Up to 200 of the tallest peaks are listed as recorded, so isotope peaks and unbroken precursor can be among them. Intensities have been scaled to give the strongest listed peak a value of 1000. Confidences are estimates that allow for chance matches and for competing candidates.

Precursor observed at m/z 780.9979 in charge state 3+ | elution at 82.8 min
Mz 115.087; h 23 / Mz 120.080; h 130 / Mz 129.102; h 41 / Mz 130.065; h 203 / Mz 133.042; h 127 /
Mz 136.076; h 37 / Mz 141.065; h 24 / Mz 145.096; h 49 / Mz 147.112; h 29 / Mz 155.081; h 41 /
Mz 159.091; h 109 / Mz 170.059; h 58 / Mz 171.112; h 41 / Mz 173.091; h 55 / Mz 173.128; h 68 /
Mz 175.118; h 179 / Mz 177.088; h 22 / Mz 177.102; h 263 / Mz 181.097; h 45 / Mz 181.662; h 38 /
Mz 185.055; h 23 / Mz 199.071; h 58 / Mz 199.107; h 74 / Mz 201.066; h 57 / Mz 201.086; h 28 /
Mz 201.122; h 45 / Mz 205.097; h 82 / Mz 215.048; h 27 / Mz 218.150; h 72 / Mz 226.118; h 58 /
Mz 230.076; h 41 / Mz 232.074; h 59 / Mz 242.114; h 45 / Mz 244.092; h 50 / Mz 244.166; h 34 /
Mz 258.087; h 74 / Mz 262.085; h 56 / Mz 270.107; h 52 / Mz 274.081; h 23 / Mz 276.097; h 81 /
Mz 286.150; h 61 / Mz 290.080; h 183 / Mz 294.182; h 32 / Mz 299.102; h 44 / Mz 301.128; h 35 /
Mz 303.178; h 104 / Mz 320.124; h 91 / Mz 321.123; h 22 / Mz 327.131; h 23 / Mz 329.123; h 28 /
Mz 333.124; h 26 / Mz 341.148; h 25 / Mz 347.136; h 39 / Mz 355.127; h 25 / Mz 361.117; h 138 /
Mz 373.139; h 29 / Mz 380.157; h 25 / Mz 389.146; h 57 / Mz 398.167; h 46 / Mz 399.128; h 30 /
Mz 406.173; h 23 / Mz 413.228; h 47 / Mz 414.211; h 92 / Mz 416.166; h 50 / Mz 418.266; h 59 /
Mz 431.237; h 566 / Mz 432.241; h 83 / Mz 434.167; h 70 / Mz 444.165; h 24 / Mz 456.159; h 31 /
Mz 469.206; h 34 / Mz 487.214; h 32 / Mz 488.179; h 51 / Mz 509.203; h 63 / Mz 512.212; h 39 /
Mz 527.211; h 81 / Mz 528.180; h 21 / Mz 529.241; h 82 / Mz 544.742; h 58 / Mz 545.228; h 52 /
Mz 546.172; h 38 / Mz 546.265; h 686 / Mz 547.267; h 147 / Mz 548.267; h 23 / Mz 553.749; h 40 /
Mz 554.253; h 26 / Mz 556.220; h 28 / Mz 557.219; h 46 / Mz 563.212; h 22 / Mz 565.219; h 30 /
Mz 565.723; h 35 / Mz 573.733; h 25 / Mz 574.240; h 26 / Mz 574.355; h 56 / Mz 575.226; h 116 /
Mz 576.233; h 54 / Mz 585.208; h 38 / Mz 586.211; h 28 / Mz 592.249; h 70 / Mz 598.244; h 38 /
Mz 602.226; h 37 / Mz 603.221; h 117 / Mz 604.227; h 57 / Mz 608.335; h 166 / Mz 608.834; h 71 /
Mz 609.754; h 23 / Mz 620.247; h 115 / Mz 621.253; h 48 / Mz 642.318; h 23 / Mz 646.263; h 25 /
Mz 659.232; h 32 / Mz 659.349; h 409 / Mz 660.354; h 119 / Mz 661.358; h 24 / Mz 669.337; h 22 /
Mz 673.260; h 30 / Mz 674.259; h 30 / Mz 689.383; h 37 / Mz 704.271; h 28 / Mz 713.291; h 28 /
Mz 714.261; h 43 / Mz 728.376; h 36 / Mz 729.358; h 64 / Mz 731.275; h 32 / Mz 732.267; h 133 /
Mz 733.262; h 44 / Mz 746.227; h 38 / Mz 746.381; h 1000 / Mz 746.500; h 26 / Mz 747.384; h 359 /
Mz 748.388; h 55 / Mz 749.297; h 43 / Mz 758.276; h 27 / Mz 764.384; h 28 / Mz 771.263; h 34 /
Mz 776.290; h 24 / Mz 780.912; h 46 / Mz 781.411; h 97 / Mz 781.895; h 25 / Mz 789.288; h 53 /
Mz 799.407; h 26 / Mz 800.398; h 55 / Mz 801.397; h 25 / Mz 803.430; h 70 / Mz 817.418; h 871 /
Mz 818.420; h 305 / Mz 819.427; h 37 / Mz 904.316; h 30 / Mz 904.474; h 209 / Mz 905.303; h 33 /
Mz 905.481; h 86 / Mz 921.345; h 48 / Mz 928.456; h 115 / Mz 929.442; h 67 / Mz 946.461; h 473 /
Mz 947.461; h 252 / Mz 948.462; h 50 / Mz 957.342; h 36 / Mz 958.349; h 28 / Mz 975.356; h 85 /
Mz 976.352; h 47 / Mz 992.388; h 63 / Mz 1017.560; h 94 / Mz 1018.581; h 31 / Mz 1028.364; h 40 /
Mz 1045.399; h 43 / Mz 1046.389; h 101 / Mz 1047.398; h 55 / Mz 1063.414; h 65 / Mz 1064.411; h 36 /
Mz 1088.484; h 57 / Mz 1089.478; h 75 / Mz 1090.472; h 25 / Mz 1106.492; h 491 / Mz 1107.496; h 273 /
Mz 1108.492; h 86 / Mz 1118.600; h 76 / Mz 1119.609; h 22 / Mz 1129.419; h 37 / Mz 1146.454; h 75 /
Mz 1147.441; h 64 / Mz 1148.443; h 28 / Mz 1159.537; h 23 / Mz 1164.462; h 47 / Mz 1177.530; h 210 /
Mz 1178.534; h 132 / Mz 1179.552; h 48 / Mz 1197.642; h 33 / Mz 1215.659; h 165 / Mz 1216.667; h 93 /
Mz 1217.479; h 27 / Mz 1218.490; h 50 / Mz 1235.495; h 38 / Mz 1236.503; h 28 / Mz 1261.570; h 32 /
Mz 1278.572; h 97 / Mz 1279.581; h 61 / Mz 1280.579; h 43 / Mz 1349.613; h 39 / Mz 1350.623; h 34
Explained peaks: y1 (175.118), y2 (303.178), y3 (431.237), y4 (546.265), y5 (659.349), y6 (746.381), y7 (817.418), y8 (946.461), y9 (1106.492), y9(2+) (553.749), y10 (1177.530), y11 (1278.572), y12 (1349.613), b2 (205.097), b3 (320.124), b4 (434.167), b5 (620.247), b6 (749.297), b8 (921.345), b10 (1063.414), b11 (1164.462), b12 (1235.495), y2-NH3 (286.150), y3-H2O (413.228), y3-NH3 (414.211), y4-NH3 (529.241), y5-NH3 (642.318), y6-H2O (728.376), y6-NH3 (729.358), y7-H2O (799.407), y7-NH3 (800.398), y8-H2O (928.456), y8-NH3 (929.442), y9-H2O (1088.484), y9-H2O(2+) (544.742), b5-NH3 (603.221), b6-H2O (731.275), b6-NH3 (732.267), b7-NH3 (789.288), b8-NH3 (904.316), b9-NH3 (975.356), b10-H2O (1045.399), b10-NH3 (1046.389), b11-H2O (1146.454), b11-NH3 (1147.441), b12-H2O (1217.479), a2 (177.102), a4 (406.173), a5 (592.249), int(AT-CO) (145.096), int(AT-H2O) (155.081), int(AT) (173.091), int(SL-CO) (173.128), int(EA) (201.086), int(SL) (201.122), int(DN) (230.076), int(AC[Carbamidomethyl]) (232.074), int(DQ) (244.092), int(C[Carbamidomethyl]E-CO) (262.085), int(C[Carbamidomethyl]E) (290.080), int(NW) (301.128), int(TAC[Carbamidomethyl]) (333.124), int(AC[Carbamidomethyl]E) (361.117), int(EGDA) (373.139), int(WEGD) (488.179), immonium F (120.080), immonium C(cam) (133.042), immonium W (159.091), b3+i (321.123), y3+i (432.241), y4+i (547.267), y4+2i (548.267), y9(2+)+i (554.253), b5-NH3+i (604.227), b5+i (621.253), y5+i (660.354), y5+2i (661.358), y6+i (747.384), y6+2i (748.388), y7-NH3+i (801.397), y7+i (818.420), y7+2i (819.427), y8+i (947.461), y8+2i (948.462), b9-NH3+i (976.352), b10-NH3+i (1047.398), b10+i (1064.411), y9-H2O+i (1089.478), y9-H2O+2i (1090.472), y9+i (1107.496), y9+2i (1108.492), b11-NH3+i (1148.443), y10+i (1178.534), b12+i (1236.503), y11+i (1279.581), y11+2i (1280.579), y12+i (1350.623)
Top candidate: GFDNWEGDAATAC[Carbamidomethyl]EASLDQQR (confidence 0.99)
Modified residues: carbamidomethylation on C13
Theoretical neutral mass: 2339.9713 Da
Precursor mass error: +0.2 ppm
Backbone bonds with an ion: 18 of 20
Protein's organism: Mycobacterium tuberculosis
Measured neutral mass: 2339.972 Da

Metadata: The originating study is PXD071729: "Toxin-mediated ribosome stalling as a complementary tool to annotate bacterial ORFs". Sample origin: Mycobacterium tuberculosis H37Rv. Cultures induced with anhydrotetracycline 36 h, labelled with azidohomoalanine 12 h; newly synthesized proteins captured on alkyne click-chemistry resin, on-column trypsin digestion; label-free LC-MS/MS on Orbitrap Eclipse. The digest was prepared with trypsin. Spectra were acquired on Orbitrap Eclipse.